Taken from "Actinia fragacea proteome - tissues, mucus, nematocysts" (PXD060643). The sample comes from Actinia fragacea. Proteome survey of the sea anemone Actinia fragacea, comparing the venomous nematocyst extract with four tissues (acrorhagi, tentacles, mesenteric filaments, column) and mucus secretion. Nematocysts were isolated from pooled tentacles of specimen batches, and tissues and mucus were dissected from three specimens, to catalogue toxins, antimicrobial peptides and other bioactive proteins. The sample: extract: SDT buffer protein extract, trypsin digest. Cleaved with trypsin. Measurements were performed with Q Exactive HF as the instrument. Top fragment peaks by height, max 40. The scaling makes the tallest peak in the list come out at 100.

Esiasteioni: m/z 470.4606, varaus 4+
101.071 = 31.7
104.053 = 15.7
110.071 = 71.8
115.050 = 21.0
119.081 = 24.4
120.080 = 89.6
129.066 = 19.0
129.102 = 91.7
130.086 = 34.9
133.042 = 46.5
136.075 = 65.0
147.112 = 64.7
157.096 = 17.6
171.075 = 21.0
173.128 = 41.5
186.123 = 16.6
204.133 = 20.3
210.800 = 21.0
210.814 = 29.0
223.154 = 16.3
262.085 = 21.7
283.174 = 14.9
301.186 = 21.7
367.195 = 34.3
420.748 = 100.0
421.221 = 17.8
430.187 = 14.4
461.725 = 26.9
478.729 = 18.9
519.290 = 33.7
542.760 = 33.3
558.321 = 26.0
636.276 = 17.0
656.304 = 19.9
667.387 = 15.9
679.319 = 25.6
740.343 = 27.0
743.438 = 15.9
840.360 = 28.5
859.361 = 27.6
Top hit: GGQC(cam)FGSTGAHHESVYGK
Match confidence: 90%
Modified residues: carbamidomethylation on C4 | Molecular formula: C79H115N25O27S | Theoretical neutral mass: 1877.8115 Da | Precursor mass error: +1.0 ppm | Bond coverage: 6 of 17 | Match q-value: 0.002 | Neutral mass: 1877.813 Da | Cleavage: one end was not made by the enzyme
Peak identities: imm(Q) at 101.071; imm(H) at 110.071; b2 at 115.050; imm(F) at 120.080; y1-H2O at 129.102; y1-NH3 at 130.086; imm(C(cam)) at 133.042; imm(Y) at 136.075; y1 at 147.112; y2-H2O at 186.123; y2 at 204.133; y3 at 367.195; y8²⁺ at 478.729; y10²⁺ at 542.760; y13-H2O²⁺ at 656.304